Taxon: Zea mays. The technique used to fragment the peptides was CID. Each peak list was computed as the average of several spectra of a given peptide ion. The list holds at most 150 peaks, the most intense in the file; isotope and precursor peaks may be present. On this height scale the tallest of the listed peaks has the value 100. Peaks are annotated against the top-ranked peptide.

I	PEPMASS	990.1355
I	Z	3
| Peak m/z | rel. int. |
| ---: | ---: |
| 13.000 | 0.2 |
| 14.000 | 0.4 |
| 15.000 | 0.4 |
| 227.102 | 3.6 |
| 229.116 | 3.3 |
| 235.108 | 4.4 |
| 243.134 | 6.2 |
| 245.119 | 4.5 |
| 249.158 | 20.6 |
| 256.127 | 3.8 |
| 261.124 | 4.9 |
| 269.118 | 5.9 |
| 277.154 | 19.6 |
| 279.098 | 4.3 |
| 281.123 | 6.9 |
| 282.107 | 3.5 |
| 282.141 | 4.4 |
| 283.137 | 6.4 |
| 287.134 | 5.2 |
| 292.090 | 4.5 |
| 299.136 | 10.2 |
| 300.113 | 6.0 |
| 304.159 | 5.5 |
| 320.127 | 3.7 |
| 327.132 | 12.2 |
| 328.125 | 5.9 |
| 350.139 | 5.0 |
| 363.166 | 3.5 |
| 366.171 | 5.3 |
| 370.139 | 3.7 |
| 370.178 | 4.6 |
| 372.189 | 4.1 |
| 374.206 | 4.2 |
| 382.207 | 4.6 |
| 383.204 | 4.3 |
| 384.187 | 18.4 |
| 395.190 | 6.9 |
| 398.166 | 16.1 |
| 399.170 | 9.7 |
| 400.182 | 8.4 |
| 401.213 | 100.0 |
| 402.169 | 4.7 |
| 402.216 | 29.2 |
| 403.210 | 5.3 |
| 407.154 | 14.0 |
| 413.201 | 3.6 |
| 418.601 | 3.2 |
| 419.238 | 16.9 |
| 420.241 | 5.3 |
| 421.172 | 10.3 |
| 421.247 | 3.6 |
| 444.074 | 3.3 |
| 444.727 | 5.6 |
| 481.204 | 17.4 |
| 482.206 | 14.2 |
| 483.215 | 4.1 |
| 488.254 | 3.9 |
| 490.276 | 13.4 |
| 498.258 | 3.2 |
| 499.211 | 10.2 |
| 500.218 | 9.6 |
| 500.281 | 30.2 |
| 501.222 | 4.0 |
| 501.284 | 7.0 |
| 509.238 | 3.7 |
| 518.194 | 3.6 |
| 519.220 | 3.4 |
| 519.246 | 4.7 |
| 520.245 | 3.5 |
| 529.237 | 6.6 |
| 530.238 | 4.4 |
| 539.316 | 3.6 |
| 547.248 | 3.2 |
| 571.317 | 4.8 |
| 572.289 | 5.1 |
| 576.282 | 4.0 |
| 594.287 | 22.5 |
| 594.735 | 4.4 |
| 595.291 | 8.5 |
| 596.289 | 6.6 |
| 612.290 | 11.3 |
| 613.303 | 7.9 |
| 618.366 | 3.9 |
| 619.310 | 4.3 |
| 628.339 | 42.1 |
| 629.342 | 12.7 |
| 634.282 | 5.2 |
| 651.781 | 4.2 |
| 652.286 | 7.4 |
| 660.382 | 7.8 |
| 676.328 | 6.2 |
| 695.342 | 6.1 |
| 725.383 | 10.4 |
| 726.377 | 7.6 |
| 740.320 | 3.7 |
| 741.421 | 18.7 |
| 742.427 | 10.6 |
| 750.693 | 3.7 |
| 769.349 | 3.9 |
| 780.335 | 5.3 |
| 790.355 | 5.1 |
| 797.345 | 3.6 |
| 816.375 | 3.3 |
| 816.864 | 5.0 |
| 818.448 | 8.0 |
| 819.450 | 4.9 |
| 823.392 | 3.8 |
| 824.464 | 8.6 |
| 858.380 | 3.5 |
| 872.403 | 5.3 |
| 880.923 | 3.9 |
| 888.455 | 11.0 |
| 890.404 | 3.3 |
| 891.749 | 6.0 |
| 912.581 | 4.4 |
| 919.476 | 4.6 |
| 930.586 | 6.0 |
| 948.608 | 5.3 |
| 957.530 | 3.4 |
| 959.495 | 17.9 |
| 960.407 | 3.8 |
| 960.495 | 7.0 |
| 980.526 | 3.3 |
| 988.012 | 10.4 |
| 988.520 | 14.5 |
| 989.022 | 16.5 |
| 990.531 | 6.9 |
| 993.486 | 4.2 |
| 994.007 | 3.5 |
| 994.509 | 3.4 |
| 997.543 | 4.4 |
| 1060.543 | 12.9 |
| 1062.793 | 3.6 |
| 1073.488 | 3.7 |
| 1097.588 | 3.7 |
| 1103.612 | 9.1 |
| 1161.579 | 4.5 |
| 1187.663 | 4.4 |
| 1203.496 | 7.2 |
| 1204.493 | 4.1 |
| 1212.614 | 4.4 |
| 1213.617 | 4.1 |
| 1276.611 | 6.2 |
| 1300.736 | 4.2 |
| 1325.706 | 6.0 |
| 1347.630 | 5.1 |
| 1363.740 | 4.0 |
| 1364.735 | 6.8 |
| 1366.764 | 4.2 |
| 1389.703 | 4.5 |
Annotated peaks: 401.213 y3+, 628.339 y6+, 500.281 y4+, 402.216 y3+ isotope, 249.158 a2+, 277.154 b2+, 741.421 y7+, 384.187 y3-NH3+, 959.495 y9+, 398.166 internal FSY, 1060.543 y10+, 629.342 y6+ isotope, 327.132 internal YY, 888.455 y8+, 742.427 y7+ isotope, 421.172 internal TTAM[+15.9949], 299.136 internal PSN, 499.211 internal TFSY, 824.464 y8-CH4SO+, 400.182 internal PSNT, 960.495 y9+ isotope, 501.284 y4+ isotope, 281.123 internal PSN-H2O, 1276.611 y12+, 676.328 b6+, 695.342 y13++, 1325.706 y13-CH4SO+, 444.727 y8++, 304.159 y2+, 634.282 internal PSNTFS, 287.134 y2-NH3+, 572.289 y11-H2O++, 261.124 internal M[+15.9949]L, 571.317 y5+, 1161.579 y11+, 1389.703 y13+, 235.108 internal FS, 1212.614 y12-CH4SO+, 383.204 y3-H2O+, 279.098 internal YD, 374.206 b3+, 1213.617 y12-CH4SO+ isotope, 823.392 b7+, 1097.588 y11-CH4SO+, 320.127 internal TAM[+15.9949], 1073.488 b9+, 227.102 internal PE, 363.166 internal NTF, 229.116 internal Q[+0.9840]V, 547.248 internal PSNTF
Candidate peptides:
#1 YIPSNTFSYYDQ[+0.9840]VLDTTAM[+15.9949]LGAVPER (prob. 0.85)
#2 YIPSN[+0.9840]TFSYYDQVLDTTAM[+15.9949]LGAVPER (prob. 0.10)
Too few site-determining ions to place the modification firmly.
Mods: deamidation on Q12 and oxidation on M19; Formula: C133H198N30O45S; Matched intensity: 49%; Bonds covered: 17 of 25; Residues the ladder does not order: Y1-I2, S4-T6, S8-Y9, Y10-V13, E25-R26